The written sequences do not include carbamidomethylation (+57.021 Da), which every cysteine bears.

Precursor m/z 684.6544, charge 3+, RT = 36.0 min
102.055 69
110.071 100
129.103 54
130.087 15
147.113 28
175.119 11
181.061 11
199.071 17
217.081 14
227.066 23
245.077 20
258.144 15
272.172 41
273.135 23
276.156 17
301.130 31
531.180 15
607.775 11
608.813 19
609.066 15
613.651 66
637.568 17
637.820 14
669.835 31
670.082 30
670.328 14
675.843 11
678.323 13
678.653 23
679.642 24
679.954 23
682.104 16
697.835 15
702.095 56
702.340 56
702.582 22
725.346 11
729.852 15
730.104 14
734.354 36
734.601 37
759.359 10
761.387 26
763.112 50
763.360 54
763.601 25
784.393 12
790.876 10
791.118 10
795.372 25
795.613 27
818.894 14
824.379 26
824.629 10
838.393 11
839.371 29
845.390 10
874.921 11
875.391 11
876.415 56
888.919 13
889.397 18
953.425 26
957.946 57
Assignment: HYDDQGRKVDEYGNVEK (almost certain, 99%)
Formula: C87H130N26O32
Calculated mass: 2050.9344 Da
Share of listed intensity explained: 38%
Bond coverage: 9 of 16
Residues whose order the peaks leave open: Q5-V9, E11-N14
Fragment annotation: imm(E) = 102.055, imm(H) = 110.071, y1-H2O = 129.103, y1-NH3 = 130.087, y1 = 147.113, y2-H2O = 258.144, a2 = 273.135, y2 = 276.156, b2 = 301.130, b4 = 531.180, b10++ = 607.775, precursor-H2O+++ = 678.653, y13++ = 761.387, y14++ = 818.894, y7 = 838.393, b14++ = 839.371, y15++ = 876.415, y8 = 953.425, y16++ = 957.946

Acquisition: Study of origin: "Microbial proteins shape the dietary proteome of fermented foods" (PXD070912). The digesting enzyme was trypsin. Setup: Orbitrap Exploris 480, HCD.